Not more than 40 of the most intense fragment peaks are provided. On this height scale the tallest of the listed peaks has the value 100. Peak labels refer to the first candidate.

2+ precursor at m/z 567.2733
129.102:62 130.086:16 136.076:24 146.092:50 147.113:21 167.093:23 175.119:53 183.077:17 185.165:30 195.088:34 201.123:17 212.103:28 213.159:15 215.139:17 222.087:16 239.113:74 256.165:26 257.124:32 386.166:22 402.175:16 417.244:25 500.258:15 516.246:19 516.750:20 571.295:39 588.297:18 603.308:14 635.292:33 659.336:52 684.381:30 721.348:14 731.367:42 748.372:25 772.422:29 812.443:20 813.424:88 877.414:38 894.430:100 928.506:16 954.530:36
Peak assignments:
mz,ion
175.12,y1 +R
417.24,y3 +IE
603.31,y5 +AD
731.37,y6 +Q
894.43,y7 +Y
516.25,y8(2+) +H
239.11,b2 +TH
402.18,b3 +Y
136.08,Y immonium
516.75,y8(2+) isotope
Suggested sequence: THYQADIER isolated at M+1
Est. probability: 0.90
Mods: none
Chemical formula: C48H73N15O17
Theoretical neutral mass: 1131.5309 Da
Matched intensity: 31%
Observed mass: 1132.532 Da (M+1 peak)
Residues whose order the peaks leave open: A5-D6, I7-E8

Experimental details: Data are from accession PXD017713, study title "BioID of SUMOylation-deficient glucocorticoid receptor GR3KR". The sample material stems from Homo sapiens. Sample details: strain: Flp-In 293 T-REx; material: cells; genotype: BirA*-GR3KR SUMOylation-deficient glucocorticoid receptor (K277,293,703R), tetracycline-inducible; treatment: vehicle (ethanol); time: 6 h; extract: Strep-Tactin biotin pull-down. The proteins had been digested by trypsin. Instrument and fragmentation method: LTQ Orbitrap Elite, HCD.